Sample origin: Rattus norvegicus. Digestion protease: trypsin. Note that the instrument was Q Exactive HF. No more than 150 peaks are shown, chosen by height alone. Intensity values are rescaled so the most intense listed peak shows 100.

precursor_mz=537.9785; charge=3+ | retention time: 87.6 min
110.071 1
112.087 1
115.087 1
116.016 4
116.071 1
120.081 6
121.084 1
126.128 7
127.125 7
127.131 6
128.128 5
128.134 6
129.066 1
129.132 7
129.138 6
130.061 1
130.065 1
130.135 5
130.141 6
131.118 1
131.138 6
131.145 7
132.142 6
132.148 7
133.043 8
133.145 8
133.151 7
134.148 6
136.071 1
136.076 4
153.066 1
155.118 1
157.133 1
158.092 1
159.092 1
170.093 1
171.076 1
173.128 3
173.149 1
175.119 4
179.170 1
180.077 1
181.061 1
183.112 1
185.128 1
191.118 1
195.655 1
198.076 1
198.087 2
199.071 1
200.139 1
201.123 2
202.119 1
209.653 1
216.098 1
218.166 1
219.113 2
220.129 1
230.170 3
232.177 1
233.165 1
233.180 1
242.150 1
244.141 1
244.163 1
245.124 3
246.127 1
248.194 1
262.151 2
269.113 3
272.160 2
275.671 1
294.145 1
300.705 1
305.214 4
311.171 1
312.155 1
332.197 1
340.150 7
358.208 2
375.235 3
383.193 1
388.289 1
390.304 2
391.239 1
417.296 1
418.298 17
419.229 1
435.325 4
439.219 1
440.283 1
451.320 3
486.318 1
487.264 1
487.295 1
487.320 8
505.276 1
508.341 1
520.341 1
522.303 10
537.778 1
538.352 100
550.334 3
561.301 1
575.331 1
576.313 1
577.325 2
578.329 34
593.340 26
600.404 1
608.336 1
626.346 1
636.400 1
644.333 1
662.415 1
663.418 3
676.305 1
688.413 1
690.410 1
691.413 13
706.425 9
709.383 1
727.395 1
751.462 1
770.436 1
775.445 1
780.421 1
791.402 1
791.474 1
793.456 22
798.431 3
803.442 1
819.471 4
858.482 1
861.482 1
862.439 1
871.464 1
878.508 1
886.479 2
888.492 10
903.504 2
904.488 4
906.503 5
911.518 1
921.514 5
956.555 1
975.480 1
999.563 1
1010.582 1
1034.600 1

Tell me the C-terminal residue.
Arginine (R)

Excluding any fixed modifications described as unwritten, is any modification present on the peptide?
Yes. Reportable: a TMTpro tag on the N-terminus and carbamidomethylation on C2.

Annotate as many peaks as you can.
175.119 y1, 262.151 y2, 375.235 y3, 522.303 y4, 593.340 y5, 706.425 y6, 793.456 y7, 921.514 y8, 1034.600 y9, 418.298 b1, 578.329 b2, 691.413 b3, 819.471 b4, 906.503 b5, 158.092 y1-NH3, 244.141 y2-H2O, 245.124 y2-NH3, 358.208 y3-NH3, 505.276 y4-NH3, 575.331 y5-H2O, 576.313 y5-NH3, 688.413 y6-H2O, 775.445 y7-H2O, 903.504 y8-H2O, 904.488 y8-NH3, 888.492 b5-H2O, 390.304 a1, 550.334 a2, 663.418 a3, 791.474 a4, 878.508 a5, 157.133 internal IA-CO, 173.128 internal SI-CO, 183.112 internal SI-H2O, 185.128 internal IA, 191.118 internal AF-CO, 198.087 internal QS-H2O, 201.123 internal SI, 216.098 internal QS, 219.113 internal AF, 242.150 internal LQ, 272.160 internal SIA, 332.197 internal IAF, 419.229 internal SIAF, 112.087 immonium R-NH3, 120.081 immonium F, 133.043 immonium C(cam), 305.214 intact tag, 126.128 tag reporter, 127.125 tag reporter, 127.131 tag reporter, 128.128 tag reporter, 128.134 tag reporter, 129.132 tag reporter, 129.138 tag reporter, 130.135 tag reporter, 130.141 tag reporter, 131.138 tag reporter, 131.145 tag reporter, 132.142 tag reporter, 132.148 tag reporter, 133.145 tag reporter, 133.151 tag reporter, 134.148 tag reporter, 121.084 immonium F 13C, 246.127 y2-NH3 13C

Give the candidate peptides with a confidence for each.
(tmtpro)-LC(cam)LQSIAFISR, probability 99%

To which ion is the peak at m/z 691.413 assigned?
The peak at m/z 691.413 belongs to b3, i.e. the first 3 residues (LCL), charge 1+.

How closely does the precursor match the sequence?
Theoretical m/z 537.9786; mass error -0.1 ppm.